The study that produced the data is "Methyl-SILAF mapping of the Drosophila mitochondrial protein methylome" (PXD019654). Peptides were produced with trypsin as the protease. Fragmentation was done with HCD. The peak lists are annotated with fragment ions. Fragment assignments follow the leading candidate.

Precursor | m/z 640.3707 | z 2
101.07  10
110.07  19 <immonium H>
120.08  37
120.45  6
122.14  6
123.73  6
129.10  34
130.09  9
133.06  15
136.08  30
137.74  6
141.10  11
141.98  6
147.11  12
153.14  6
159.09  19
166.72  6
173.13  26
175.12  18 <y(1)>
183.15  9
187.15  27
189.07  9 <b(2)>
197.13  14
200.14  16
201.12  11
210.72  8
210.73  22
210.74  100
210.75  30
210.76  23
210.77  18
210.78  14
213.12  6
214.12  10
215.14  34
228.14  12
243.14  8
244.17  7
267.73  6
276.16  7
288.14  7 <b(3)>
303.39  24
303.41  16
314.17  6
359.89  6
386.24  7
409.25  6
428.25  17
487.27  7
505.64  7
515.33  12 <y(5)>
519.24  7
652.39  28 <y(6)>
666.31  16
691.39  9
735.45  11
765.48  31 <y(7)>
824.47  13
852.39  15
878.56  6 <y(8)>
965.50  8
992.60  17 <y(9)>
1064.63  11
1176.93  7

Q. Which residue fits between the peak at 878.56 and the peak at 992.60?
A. Spacing 114.04 -> asparagine (N), residue mass 114.04.

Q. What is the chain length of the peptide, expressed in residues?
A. 12 amino acid residues.

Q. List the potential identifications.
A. GMVNILHGIGLR [confident]

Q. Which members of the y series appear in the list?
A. y1, y5, y6, y7, y8 and y9.

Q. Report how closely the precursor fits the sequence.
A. The expected m/z is 640.3688, making the error +3.0 ppm.